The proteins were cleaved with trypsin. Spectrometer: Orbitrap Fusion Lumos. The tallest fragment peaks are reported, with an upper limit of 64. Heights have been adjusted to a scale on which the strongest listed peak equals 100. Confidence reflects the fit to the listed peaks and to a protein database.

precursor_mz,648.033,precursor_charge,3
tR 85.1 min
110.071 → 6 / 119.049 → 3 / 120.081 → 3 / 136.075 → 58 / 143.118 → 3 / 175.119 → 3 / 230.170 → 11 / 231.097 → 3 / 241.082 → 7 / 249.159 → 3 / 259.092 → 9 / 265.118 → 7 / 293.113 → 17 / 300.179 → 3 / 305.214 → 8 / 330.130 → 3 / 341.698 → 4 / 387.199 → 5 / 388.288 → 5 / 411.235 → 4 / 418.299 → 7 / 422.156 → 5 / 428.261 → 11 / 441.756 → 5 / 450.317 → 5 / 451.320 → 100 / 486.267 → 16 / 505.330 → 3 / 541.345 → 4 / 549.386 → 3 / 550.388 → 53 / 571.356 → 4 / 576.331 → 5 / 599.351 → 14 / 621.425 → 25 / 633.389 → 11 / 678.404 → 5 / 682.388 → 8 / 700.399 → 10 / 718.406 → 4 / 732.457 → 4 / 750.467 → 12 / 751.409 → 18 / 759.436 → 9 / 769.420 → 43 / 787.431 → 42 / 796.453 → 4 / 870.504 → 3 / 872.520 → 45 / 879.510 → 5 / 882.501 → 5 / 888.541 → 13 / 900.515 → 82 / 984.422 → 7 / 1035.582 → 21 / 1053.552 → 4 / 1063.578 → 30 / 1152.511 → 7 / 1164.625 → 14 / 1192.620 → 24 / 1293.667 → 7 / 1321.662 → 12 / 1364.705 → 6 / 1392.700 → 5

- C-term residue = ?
  That is lysine (K).

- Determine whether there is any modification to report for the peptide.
  Yes, the peptide carries a TMTpro tag on K14.

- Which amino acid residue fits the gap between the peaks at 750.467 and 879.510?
  Gap of 129.043 observed, consistent with residue mass 129.043 for glutamate (E).

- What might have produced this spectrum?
  #1 RTEVLTSLYEEAVK(+304.21): near certain

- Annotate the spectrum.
  - y1, 451.320
- y2, 550.388
- y3, 621.425
- y4, 750.467
- y5, 879.510
- b3, 387.199
- b4, 486.267
- b5, 599.351
- b5++, 300.179
- b6, 700.399
- b7, 787.431
- b8, 900.515
- b9, 1063.578
- b10, 1192.620
- b11, 1321.662
- b12, 1392.700
- y4-H2O, 732.457
- b6-H2O, 682.388
- b6-H2O++, 341.698
- b7-H2O, 769.420
- b8-H2O, 882.501
- b8-H2O++, 441.756
- a5, 571.356
- a7, 759.436
- a8, 872.520
- a9, 1035.582
- a10, 1164.625
- a11, 1293.667
- a12, 1364.705
- internal TE, 231.097
- internal EE-H2O, 241.082
- internal EE, 259.092
- internal YE-CO, 265.118
- internal YE, 293.113
- internal EEA, 330.130
- internal YEE, 422.156
- Y immonium, 136.075
- cleaved tag, 305.214

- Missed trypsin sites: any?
  Missed cleavages: 1; C-terminal to R1.

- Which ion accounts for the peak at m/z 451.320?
  m/z 451.320 is due to y1, that is, the last residue (K), charge 1+.

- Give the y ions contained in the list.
  y1, y2, y3, y4 and y5.

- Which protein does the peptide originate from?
  Alpha-2-macroglobulin (A2M, Q7SIH1, Bos taurus), residues 1200 to 1213.